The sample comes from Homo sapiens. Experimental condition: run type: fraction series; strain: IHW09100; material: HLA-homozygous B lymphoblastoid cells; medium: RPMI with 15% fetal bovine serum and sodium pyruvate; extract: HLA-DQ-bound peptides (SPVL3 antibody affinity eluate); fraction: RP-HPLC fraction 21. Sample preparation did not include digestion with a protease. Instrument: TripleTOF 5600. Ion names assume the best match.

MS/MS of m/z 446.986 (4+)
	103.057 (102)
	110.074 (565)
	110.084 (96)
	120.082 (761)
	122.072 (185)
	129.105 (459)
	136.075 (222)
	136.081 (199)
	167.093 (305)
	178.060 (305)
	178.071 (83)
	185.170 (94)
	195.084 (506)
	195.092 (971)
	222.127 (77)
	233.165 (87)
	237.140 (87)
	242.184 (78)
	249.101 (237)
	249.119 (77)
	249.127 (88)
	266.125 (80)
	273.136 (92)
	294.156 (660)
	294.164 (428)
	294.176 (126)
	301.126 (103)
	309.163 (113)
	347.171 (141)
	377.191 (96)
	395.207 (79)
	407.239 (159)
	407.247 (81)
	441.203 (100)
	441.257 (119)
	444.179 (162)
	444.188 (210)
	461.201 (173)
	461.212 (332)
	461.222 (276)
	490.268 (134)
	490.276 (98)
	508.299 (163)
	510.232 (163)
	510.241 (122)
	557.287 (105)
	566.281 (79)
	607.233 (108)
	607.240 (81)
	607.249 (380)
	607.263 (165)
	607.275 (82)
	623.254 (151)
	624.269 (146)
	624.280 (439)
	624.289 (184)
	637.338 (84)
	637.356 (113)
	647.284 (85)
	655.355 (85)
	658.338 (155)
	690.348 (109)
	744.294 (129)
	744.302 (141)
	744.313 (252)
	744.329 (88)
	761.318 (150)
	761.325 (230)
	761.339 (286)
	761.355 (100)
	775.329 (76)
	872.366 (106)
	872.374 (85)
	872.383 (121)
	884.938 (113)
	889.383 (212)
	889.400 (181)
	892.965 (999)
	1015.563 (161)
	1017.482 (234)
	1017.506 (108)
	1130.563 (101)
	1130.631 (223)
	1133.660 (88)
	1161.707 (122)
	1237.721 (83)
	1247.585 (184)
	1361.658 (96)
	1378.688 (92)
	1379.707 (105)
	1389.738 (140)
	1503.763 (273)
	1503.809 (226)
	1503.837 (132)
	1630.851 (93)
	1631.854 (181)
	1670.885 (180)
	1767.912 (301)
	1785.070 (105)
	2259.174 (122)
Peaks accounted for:
y4: 461.212
y5 +Y: 624.269
y6 +H: 761.339
y7 +Q: 889.383
y8 +K: 1017.482
y9 +L: 1130.563
y11 +TF: 1378.688
b2 +GH: 195.084
b3 +V: 294.156
b4 +L: 407.239
b5 +T: 508.299
b6 +F: 655.355
y4-NH3: 444.188
y5-NH3: 607.249
y6-NH3: 744.302
y7-NH3: 872.366
y9-NH3^2+: 557.287
y11-NH3: 1361.658
b5-H2O: 490.276
b6-H2O: 637.338
a2: 167.093
parent^2+: 892.965
internal YGR: 377.191
H immonium: 110.074
F immonium: 120.082
Y immonium: 136.075
y11 13C: 1379.707
Ranking:
1. GHVLTFLKQHYGRDN (99%)
Elemental formula: C80H121N25O22 | Calculated mass: 1783.9118 Da | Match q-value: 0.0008 | Organism: Homo sapiens | Measured neutral mass: 1783.915 Da